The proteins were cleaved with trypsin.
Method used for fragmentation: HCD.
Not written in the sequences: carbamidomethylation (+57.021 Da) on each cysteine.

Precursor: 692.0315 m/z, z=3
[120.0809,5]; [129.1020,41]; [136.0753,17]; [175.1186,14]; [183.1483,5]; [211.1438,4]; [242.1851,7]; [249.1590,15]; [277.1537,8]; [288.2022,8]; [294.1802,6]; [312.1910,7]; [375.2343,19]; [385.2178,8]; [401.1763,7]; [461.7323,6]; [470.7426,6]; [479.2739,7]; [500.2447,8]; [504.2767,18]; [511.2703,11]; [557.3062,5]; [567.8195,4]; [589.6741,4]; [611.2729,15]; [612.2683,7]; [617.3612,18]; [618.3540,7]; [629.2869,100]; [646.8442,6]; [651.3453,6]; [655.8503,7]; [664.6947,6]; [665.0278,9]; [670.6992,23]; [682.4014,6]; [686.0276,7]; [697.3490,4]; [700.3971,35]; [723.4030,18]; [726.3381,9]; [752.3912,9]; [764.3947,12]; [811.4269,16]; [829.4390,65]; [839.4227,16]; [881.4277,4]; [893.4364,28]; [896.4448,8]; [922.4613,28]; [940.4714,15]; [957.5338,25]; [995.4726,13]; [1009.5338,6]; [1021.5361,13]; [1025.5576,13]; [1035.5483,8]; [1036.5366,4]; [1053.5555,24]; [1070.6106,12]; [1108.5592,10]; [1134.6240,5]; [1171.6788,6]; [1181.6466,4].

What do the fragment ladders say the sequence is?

Charge 3+ and m/z 692.0315 put the neutral mass of the precursor at 2073.073 Da.

The y ladder begins at 19.018 (water plus a proton) and is read from the C-terminus:
y1 175.1186: +156.1008 = R
y2 288.2022: +113.0836 = L/I
y3 375.2343: +87.0321 = S
y4 504.2767: +129.0424 = E
y5 617.3612: +113.0845 = L/I
y6 764.3947: +147.0335 = M(+15.99)
y7 893.4364: +129.0417 = E
y8 1021.5361: +128.0997 = K
y9 1134.6240: +113.0879 = L/I
Last y -> MH+ (whole peptide): 939.46 = an unassigned stretch

Take a proton (1.007) as the start and read the b series from the N-terminus:
b 401.1763: +400.1690 = an unassigned stretch
b 629.2869: +228.1106 = a gap consistent with D + L/I, or E + V, or M + P
b 726.3381: +97.0512 = P
b 839.4227: +113.0846 = L/I
b 940.4714: +101.0487 = T
b 1053.5555: +113.0841 = L/I
b 1181.6466: +128.0911 = K

Partial sequence: (400.1690 Da)(228.1106 Da)PLTLKEM[+15.9949]LESLR. L is written for L/I.

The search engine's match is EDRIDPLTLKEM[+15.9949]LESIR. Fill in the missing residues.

Gap 400.1690 -> EDR (400.171)
Gap 228.1106 -> ID (228.111)
Its calculated mass is 2073.078 Da, and the precursor gives 2073.073.

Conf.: 0.99
Peak identities:
629.2869 b(5)+
829.4390 y(7)-CH4SO+
700.3971 y(6)-CH4SO+
922.4613 b(8)-H2O+
893.4364 y(7)+
957.5338 y(8)-CH4SO+
1053.5555 b(9)+
670.6992 precursor-CH4SO+++
375.2343 y(3)+
723.4030 y(12)++
617.3612 y(5)+
504.2767 y(4)+
811.4269 a(7)+
839.4227 b(7)+
940.4714 b(8)+
611.2729 b(5)-H2O+
175.1186 y(1)+
1021.5361 y(8)+
1025.5576 a(9)+
764.3947 y(6)+
511.2703 y(8)++
726.3381 b(6)+
1035.5483 b(9)-H2O+
385.2178 internal DRI
288.2022 y(2)+
500.2447 internal DRID
686.0276 precursor-H2O+++
655.8503 b(11)++
401.1763 b(3)+
479.2739 y(8)-CH4SO++
242.1851 internal LK
312.1910 internal PLT
294.1802 internal PLT-H2O
646.8442 b(11)-H2O++
470.7426 b(8)++
461.7323 b(8)-H2O++
183.1483 internal PL-CO
1134.6240 y(9)+
1036.5366 b(9)-NH3+
1181.6466 b(10)+
211.1438 internal PL